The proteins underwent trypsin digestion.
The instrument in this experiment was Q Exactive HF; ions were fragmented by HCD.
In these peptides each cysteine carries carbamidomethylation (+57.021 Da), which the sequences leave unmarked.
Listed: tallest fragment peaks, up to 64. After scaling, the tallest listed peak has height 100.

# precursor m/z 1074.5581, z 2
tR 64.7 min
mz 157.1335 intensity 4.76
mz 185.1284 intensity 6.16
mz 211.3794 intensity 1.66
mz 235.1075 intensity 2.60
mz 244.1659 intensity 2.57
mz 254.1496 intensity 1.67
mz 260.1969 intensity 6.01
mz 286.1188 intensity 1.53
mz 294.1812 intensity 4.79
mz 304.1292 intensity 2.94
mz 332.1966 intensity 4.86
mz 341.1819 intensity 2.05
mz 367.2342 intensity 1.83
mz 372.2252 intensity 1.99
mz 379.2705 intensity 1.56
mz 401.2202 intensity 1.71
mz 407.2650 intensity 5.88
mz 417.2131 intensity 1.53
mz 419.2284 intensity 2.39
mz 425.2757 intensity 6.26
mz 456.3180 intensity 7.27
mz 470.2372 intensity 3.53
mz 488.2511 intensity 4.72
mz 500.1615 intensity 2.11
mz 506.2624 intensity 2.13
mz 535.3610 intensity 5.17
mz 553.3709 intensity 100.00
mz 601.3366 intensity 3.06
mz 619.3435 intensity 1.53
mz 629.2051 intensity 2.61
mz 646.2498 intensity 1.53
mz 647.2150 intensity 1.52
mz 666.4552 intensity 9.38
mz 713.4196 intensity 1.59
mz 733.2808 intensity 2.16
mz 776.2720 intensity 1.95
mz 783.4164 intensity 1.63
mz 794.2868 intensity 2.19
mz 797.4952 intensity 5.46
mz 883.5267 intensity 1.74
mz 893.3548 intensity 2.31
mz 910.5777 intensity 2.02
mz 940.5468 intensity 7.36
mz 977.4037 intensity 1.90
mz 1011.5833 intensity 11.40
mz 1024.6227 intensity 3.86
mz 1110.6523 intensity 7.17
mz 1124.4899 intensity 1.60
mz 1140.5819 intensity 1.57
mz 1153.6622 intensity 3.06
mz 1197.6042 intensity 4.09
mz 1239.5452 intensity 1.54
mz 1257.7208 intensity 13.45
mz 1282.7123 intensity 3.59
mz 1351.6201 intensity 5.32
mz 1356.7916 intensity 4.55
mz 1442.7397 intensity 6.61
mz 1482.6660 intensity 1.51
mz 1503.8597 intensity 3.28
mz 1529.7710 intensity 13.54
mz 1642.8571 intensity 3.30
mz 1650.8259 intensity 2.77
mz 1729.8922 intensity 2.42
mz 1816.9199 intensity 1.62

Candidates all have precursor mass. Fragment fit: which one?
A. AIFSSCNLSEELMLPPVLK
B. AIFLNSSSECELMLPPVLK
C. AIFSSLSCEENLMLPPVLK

The answer is C. The number of matched b and y ions is 15 for A, 11 for B and 22 for C.

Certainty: confident
Assigned peaks: 260.1969 [y2], 456.3180 [y4], 553.3709 [y5], 666.4552 [y6], 797.4952 [y7], 910.5777 [y8], 1024.6227 [y9], 1153.6622 [y10], 1282.7123 [y11], 1442.7397 [y12], 1529.7710 [y13], 1642.8571 [y14], 1729.8922 [y15], 1816.9199 [y16], 185.1284 [b2], 332.1966 [b3], 419.2284 [b4], 506.2624 [b5], 619.3435 [b6], 1124.4899 [b10], 1351.6201 [b12], 1482.6660 [b13], 401.2202 [b4-H2O], 488.2511 [b5-H2O], 601.3366 [b6-H2O], 157.1335 [a2], 235.1075 [FS internal], 294.1812 [PPV internal], 407.2650 [LPPV internal]